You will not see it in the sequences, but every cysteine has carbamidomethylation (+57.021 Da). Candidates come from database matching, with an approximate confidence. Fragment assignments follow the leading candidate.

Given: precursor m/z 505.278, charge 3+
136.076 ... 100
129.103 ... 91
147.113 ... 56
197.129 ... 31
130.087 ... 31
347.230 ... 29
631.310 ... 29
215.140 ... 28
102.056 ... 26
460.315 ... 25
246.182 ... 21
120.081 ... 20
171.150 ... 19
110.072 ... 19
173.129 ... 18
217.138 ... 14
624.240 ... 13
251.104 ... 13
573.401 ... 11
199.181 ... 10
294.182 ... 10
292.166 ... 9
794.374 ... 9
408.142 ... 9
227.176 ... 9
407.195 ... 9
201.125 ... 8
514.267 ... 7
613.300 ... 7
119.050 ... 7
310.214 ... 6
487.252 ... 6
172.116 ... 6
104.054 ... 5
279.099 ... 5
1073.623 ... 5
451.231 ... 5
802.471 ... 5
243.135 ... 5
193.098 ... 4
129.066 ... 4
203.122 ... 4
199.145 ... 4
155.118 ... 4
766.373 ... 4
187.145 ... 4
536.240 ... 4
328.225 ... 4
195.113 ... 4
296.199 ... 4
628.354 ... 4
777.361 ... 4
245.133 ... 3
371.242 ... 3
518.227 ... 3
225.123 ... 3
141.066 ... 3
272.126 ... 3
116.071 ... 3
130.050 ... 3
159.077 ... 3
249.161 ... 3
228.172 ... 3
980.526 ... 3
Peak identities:
* 102.056 = a1
* 129.103 = y1-H2O
* 130.087 = y1-NH3
* 136.076 = immonium Y
* 147.113 = y1
* 173.129 = internal TV-CO
* 199.181 = internal II-CO
* 201.125 = internal TV
* 215.140 = a2
* 225.123 = b2-H2O
* 227.176 = internal II
* 228.172 = y2-H2O
* 243.135 = b2
* 246.182 = y2
* 251.104 = internal DY-CO
* 279.099 = internal DY
* 292.166 = internal YK
* 310.214 = internal IIT-H2O
* 328.225 = internal IIT
* 347.230 = y3
* 407.195 = internal YKD
* 408.142 = internal DYE
* 460.315 = y4
* 536.240 = internal KDYE
* 573.401 = y5
* 631.310 = b5-H2O
* 794.374 = b6-H2O
* 980.526 = y8
Match: ELYKDYEIITVK (prob. 99%)
Mods: none
Monoisotopic mass: 1512.8076 Da
Explained intensity: 70%
Bond coverage: 7 of 11
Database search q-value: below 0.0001
Precursor neutral mass: 1512.812 Da
Stretches of unproven order: E1-L2, Y3-K4, D5-E7

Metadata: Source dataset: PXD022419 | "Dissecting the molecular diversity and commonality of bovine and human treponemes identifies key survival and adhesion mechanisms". Sample conditions: material: cell pellet. Cleavage enzyme: trypsin. The measurements were made on Q Exactive.